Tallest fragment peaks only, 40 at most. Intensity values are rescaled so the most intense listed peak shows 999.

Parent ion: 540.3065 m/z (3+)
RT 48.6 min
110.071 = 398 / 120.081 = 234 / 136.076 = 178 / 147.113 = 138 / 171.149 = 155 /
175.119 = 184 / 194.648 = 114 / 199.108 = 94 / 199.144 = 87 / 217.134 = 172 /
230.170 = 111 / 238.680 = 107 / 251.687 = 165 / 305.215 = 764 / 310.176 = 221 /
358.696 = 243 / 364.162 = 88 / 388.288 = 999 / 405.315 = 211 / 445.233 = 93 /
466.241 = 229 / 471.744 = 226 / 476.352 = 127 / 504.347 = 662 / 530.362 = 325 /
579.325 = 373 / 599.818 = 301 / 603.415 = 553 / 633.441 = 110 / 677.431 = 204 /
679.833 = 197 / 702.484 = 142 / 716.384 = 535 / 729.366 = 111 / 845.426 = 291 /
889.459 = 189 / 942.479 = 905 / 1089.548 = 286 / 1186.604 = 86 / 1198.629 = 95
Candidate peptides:
1. K[+304.2071]PFPEHLYQR	0.99
Modifications: a TMTpro tag on K1
Molecular formula: C70[13C]7H116N18[15N]2O18
Error: +1.5 ppm
Backbone bonds with an ion: 8 of 9
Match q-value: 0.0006
Protein match: Dihydropyrimidinase-related protein 1 (Crmp1, P97427)
Taxon: Mus musculus
Order taken from the database: Y8-Q9
Annotation:
175.119 → y1
466.241 → y3
579.325 → y4
716.384 → y5
358.696 → y5^2
845.426 → y6
942.479 → y7
471.744 → y7^2
1089.548 → y8
1186.604 → y9
530.362 → b2
677.431 → b3
405.315 → a1
364.162 → internal-PEH
110.071 → immonium H
120.081 → immonium F
136.076 → immonium Y
305.215 → intact tag

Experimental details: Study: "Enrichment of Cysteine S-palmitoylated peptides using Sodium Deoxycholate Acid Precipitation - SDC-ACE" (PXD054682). The study's record names Acyrthosiphon pisum and Mus musculus. Conditions of this sample: material: tissue membrane protein fraction (pooled TMT mix of six tissues); tmt channels: kidney, heart, brain, liver, brown adipose tissue, white adipose tissue (2 replicates each), tissue mixture; extract: SDC-ACE enriched de-palmitoylated peptides; method: TMTpro labelling, high pH RP fractionation, Orbitrap Exploris 480, HCD; fraction: high pH fraction 04. Proteolysis: trypsin. Peptide fragmentation: HCD.